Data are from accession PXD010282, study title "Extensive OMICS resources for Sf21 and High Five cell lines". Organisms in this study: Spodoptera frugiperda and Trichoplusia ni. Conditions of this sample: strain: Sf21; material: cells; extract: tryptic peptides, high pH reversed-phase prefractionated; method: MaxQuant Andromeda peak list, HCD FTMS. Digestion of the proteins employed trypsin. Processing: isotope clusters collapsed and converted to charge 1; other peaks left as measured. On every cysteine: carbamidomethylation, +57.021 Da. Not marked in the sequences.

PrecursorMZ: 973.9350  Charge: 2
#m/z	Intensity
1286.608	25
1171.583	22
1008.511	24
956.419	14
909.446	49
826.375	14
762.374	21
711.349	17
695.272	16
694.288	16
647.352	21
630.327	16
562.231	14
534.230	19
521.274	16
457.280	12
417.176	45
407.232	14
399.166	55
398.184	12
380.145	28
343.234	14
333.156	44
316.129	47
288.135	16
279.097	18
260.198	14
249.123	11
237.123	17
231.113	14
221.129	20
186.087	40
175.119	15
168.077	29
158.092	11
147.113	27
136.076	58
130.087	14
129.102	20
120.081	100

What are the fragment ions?
147.11 is y1 +K; 260.20 is y2 +L; 407.23 is y3 +M[Oxidation]; 521.27 is y4 +N; 711.35 is y5 +W[Trp->Kynurenin]; 826.38 is y6 +D; 186.09 is b2 +QG; 333.16 is b3 +F; 129.10 is y1-H2O; 130.09 is y1-NH3; 343.23 is y3-CH4SO; 457.28 is y4-CH4SO; 647.35 is y5-CH4SO; 762.37 is y6-CH4SO; 909.45 is y7-CH4SO; 1008.51 is y8-CH4SO; 1171.58 is y9-CH4SO; 1286.61 is y10-CH4SO; 168.08 is b2-H2O; 316.13 is b3-NH3; 417.18 is b4-NH3; 694.29 is b6-H2O; 695.27 is b6-NH3; 956.42 is b8-H2O; 158.09 is a2; 221.13 is internal FT-CO; 231.11 is internal FT-H2O; 249.12 is internal FT; 279.10 is internal YD; 380.15 is internal TYD; 120.08 is imm(F); 136.08 is imm(Y)

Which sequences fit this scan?
QGFTYDYVFDW[Trp->Kynurenin]NM[Oxidation]LK
Confidence in the match: strong

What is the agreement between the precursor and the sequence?
The calculated m/z comes out at 973.9351, for an error of -0.1 ppm.

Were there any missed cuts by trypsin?
Zero.